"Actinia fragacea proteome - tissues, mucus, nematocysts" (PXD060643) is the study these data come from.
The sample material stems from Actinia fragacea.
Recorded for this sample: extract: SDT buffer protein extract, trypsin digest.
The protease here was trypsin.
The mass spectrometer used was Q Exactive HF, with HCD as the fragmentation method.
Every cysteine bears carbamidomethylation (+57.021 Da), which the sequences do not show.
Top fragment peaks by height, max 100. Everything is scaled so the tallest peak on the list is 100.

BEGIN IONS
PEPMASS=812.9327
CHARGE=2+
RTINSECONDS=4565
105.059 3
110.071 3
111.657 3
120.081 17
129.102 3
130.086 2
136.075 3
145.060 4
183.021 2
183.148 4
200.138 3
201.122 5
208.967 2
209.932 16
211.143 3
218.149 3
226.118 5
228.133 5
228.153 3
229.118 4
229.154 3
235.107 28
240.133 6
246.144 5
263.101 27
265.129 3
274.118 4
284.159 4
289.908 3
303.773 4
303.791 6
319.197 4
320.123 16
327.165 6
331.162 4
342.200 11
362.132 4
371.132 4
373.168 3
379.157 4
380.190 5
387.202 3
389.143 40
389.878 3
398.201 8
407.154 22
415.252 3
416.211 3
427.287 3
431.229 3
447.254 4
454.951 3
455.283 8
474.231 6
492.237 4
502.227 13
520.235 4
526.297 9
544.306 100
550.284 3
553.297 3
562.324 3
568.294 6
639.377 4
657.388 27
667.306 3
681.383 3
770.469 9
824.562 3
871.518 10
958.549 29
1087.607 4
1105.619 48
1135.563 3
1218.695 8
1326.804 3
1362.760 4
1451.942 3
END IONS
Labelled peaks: immonium F = 120.081, y1-H2O = 129.102, y1-NH3 = 130.086, int GS = 145.060, int LP-CO = 183.148, y2-H2O = 200.138, y2-NH3 = 201.122, int LP = 211.143, y2 = 218.149, int PGA = 226.118, a2 = 235.107, b2 = 263.101, y3 = 319.197, b3 = 320.123, int PGAT = 327.165, a4 = 379.157, b4-H2O = 389.143, int PGATA = 398.201, b4 = 407.154, int STLL = 415.252, y5 = 447.254, b5-H2O = 502.227, b5 = 520.235, y6-H2O = 526.297, y6 = 544.306, y7-H2O = 639.377, y7 = 657.388, b6 = 667.306, y8 = 770.469, y9 = 871.518, y10 = 958.549, y11-H2O = 1087.607, y11 = 1105.619, y12 = 1218.695, y14 = 1362.760
Match: DFGSIFSTLLPGATAK
P(correct): 0.99
Competing matches: none found
PTMs: none
Monoisotopic mass: 1623.8508 Da
Explained intensity: 73%
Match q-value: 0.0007
Protein match: Structural maintenance of chromosomes protein (LOC116298171, A0A6P8I1I7)
Residues: 1140-1155